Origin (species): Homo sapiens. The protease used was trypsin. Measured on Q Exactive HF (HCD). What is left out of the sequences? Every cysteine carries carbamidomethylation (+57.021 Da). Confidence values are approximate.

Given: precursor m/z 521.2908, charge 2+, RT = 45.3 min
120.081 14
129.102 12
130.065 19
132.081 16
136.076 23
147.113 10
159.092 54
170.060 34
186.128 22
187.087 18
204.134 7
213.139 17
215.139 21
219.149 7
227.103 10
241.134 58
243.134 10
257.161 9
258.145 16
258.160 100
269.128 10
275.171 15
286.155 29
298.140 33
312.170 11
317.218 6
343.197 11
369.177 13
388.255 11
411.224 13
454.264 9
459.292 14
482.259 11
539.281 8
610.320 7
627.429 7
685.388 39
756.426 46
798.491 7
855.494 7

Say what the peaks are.
m/z 147.113: y1 +K
m/z 275.171: y2 +Q
m/z 388.255: y3 +L
m/z 459.292: y4 +A
m/z 685.388: y6 +PE
m/z 343.197: y6 2+
m/z 756.426: y7 +A
m/z 855.494: y8 +V
m/z 286.155: b2 +WV
m/z 129.102: y1-H2O
m/z 257.161: y2-H2O
m/z 258.145: y2-NH3
m/z 258.160: a2
m/z 227.103: int. PE
m/z 298.140: int. APE
m/z 369.177: int. APEA
m/z 411.224: int. PEAL
m/z 539.281: int. PEALQ
m/z 159.092: Imm-W

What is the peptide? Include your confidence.
WVAPEALQK (confidence 99%)